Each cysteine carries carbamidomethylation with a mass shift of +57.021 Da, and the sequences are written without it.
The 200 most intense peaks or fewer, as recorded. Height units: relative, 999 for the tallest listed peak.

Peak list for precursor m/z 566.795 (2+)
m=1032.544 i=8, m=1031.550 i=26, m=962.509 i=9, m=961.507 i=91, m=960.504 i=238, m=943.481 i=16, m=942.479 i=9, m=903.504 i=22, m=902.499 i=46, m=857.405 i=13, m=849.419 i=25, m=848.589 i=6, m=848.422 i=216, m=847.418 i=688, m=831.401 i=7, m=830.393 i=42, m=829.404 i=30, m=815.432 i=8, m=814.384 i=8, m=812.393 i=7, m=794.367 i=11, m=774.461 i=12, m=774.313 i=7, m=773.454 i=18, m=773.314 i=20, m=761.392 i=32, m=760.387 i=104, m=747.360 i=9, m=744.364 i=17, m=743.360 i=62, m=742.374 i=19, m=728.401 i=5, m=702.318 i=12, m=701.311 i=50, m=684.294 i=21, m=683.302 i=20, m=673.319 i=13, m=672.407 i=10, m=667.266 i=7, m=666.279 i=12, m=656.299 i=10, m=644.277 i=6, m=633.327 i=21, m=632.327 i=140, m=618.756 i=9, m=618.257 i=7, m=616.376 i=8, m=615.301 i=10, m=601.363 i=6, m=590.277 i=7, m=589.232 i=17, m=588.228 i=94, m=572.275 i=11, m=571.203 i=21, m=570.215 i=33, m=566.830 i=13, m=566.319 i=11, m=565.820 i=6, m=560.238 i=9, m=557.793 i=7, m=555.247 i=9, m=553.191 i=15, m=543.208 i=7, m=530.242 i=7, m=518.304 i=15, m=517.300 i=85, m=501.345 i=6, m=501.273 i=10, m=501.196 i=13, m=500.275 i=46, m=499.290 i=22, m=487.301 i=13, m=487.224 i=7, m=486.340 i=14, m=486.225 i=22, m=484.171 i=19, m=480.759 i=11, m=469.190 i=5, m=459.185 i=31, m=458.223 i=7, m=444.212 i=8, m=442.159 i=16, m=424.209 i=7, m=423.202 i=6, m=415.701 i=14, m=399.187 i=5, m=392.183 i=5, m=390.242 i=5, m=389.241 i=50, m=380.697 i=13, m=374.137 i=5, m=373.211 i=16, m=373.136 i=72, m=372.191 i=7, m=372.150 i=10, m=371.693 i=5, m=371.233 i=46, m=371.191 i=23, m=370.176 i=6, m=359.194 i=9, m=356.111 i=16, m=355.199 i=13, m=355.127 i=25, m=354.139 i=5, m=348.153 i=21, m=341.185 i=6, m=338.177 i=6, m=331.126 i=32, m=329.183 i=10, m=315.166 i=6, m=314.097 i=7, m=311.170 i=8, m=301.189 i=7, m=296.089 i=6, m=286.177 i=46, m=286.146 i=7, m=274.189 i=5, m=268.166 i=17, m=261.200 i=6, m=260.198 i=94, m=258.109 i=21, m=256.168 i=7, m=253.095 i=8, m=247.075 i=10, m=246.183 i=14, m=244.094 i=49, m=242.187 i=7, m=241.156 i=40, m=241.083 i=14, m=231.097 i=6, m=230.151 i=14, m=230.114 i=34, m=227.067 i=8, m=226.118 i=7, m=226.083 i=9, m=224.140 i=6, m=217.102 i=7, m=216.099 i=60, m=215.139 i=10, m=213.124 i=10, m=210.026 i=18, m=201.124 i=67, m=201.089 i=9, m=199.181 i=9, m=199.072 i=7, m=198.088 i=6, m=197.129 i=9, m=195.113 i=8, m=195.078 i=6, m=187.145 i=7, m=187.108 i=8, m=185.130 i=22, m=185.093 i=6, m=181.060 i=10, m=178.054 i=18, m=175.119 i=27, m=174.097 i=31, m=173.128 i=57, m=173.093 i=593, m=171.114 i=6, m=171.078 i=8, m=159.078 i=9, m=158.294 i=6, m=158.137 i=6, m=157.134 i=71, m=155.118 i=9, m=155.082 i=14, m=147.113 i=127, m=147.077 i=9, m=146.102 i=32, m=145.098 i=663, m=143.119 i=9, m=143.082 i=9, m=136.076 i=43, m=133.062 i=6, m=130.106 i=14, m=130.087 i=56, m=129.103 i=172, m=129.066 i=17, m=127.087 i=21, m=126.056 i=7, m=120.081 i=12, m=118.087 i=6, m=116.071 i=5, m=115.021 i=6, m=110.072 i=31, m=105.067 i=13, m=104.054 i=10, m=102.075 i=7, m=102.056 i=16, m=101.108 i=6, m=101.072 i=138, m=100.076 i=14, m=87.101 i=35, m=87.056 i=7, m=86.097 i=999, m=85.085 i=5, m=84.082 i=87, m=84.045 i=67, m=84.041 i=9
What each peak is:
m/z 84.045: E-H2O immonium
m/z 84.082: K-NH3 immonium
m/z 85.085: K-NH3 immonium 13C
m/z 86.097: L/I immonium
m/z 87.101: L/I immonium 13C
m/z 101.072: Q immonium
m/z 101.108: K immonium
m/z 102.056: E immonium
m/z 102.075: Q immonium 13C
m/z 129.103: y1-H2O
m/z 130.087: y1-NH3
m/z 130.106: y1-H2O 13C
m/z 145.098: a2
m/z 146.102: a2 13C
m/z 147.113: y1
m/z 155.082: b2-H2O
m/z 157.134: internal AI-CO
m/z 158.137: internal AI-CO 13C
m/z 173.093: b2
m/z 173.128: internal IS-CO
m/z 174.097: b2 13C
m/z 185.130: internal AI
m/z 198.088: internal SQ-H2O
m/z 201.124: internal IS
m/z 216.099: internal SQ
m/z 217.102: internal SQ 13C
m/z 230.114: internal QE-CO
m/z 242.187: y2-H2O
m/z 244.094: internal QD
m/z 258.109: internal QE
m/z 260.198: y2
m/z 261.200: y2 13C
m/z 268.166: b3-H2O
m/z 286.177: b3
m/z 311.170: internal ISQ-H2O
m/z 329.183: internal ISQ
m/z 331.126: internal SQD
m/z 355.127: internal DQE-H2O
m/z 355.199: b4-H2O
m/z 371.233: y3-H2O
m/z 372.150: internal QDQ
m/z 373.136: internal DQE
m/z 373.211: b4
m/z 374.137: internal DQE 13C
m/z 380.697: y6++
m/z 389.241: y3
m/z 390.242: y3 13C
m/z 415.701: y7-NH3++
m/z 424.209: y7++
m/z 444.212: internal ISQD
m/z 459.185: internal SQDQ
m/z 480.759: y8++
m/z 486.225: internal DQEL
m/z 487.224: internal DQEL 13C
m/z 499.290: y4-H2O
m/z 500.275: y4-NH3
m/z 501.196: internal QDQE
m/z 517.300: y4
m/z 518.304: y4 13C
m/z 557.793: precursor-H2O++
m/z 615.301: y5-NH3
m/z 632.327: y5
m/z 633.327: y5 13C
m/z 742.374: y6-H2O
m/z 743.360: y6-NH3
m/z 744.364: y6-NH3 13C
m/z 760.387: y6
m/z 761.392: y6 13C
m/z 829.404: y7-H2O
m/z 830.393: y7-NH3
m/z 831.401: y7-NH3 13C
m/z 847.418: y7
m/z 848.422: y7 13C
m/z 849.419: y7 13C2
m/z 943.481: y8-NH3
m/z 960.504: y8
m/z 961.507: y8 13C
m/z 962.509: y8 13C2
m/z 1031.550: y9
First choice: TAISQDQELK 99%
Chemical formula: C47H81N13O19 | Monoisotopic mass: 1131.5772 Da | Intensity explained: 80% | Protein's organism: Gibberella zeae | Measured neutral mass: 1131.575 Da | Stretches of unproven order: none
Apparently also in the isolation window: TKETADVIVR/2 at m/z 566.32, with y1 175.119, b2 230.151, y2 274.189, b3 359.194, y4 486.340, y6 672.407, y7 773.454, y8 902.499

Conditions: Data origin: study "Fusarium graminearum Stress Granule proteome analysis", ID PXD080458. Biological source: Fusarium graminearum. Sample details: extract: stress granule-enriched fraction. Protease for the digest: trypsin. The data come from Q Exactive.